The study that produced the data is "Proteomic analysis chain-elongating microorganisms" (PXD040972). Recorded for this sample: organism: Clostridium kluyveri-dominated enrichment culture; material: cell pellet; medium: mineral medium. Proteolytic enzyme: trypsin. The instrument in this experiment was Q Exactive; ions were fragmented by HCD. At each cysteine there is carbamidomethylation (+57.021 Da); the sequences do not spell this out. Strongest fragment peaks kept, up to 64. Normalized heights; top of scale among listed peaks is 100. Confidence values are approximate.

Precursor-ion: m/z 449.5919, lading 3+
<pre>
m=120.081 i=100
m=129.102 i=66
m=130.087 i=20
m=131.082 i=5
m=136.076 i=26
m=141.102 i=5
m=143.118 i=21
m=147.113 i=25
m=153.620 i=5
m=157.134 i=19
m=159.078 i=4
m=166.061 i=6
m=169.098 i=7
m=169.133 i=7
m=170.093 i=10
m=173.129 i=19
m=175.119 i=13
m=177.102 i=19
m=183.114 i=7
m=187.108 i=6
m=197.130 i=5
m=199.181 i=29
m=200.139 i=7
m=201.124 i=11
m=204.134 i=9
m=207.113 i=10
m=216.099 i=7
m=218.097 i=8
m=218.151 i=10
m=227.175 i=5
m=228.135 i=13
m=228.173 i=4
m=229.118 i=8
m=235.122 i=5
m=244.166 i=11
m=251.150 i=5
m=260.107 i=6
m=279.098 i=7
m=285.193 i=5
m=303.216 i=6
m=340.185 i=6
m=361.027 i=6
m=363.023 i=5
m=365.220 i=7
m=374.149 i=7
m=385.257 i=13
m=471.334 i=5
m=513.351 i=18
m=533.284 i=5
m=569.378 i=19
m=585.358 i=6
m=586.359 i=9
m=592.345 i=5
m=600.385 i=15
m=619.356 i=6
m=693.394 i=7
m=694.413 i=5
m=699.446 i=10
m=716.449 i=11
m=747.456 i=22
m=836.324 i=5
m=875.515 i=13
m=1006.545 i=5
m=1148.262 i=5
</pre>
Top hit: ILNMQFSPIRK - 99%
Modifications: none; Chemical formula: C61H103N17O15S; Theoretical neutral mass: 1345.7540 Da; Explained intensity: 44%; Backbone bonds with an ion: 8 of 10; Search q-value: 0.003; Residues whose order the peaks leave open: P8-I9
Peaks accounted for: 147.113 is y1 | 303.216 is y2 | 513.351 is y4 | 600.385 is y5 | 747.456 is y6 | 875.515 is y7 | 1006.545 is y8 | 227.175 is b2 | 129.102 is y1-H2O | 130.087 is y1-NH3 | 200.139 is y3-NH3 2+ | 365.220 is y6-H2O 2+ | 199.181 is a2 | 374.149 is int. NMQ | 120.081 is immonium F